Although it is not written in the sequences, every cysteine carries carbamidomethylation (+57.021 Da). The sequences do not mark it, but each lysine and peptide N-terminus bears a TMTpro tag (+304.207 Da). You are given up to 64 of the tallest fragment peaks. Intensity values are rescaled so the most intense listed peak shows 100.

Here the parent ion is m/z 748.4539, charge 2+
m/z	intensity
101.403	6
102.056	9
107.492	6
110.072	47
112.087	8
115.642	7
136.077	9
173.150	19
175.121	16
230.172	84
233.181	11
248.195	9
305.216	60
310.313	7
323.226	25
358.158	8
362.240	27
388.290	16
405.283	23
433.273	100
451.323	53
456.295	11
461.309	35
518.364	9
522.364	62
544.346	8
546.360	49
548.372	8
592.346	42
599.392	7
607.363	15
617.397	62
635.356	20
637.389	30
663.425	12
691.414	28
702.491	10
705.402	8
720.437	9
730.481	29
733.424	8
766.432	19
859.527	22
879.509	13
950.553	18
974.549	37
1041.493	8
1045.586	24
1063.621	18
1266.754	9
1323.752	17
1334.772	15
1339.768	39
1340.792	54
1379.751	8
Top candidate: QLALEDAK, 0.99
Modified residues: only the fixed ones
Chemical formula: C54[13C]14H116N12[15N]4O20
Theoretical neutral mass: 1494.8903 Da
Precursor mass error: +2.0 ppm
Share of listed intensity explained: 50%
Cleavages seen: 7 of 7
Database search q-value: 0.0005
Protein match: La-related protein 1 (Larp1, Q6ZQ58)
Protein's organism: Mus musculus
Measured neutral mass: 1494.893 Da
Order not shown by the fragments: none
Interpreted peaks: 102.056 imm. E | 305.216 whole tag | 405.283 a1 | 433.273 b1 | 451.323 y1 | 518.364 a2 | 522.364 y2 | 546.360 b2 | 599.392 b3-18 | 617.397 b3 | 637.389 y3 | 702.491 a4 | 730.481 b4 | 766.432 y4 | 859.527 b5 | 879.509 y5 | 950.553 y6 | 974.549 b6 | 1045.586 b7 | 1063.621 y7

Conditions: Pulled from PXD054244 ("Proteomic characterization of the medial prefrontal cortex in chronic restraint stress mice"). Sampled organism(s): Mus musculus. Conditions of this sample: material: medial prefrontal cortex. Digestion protease: trypsin. Instrument = Orbitrap Fusion Lumos.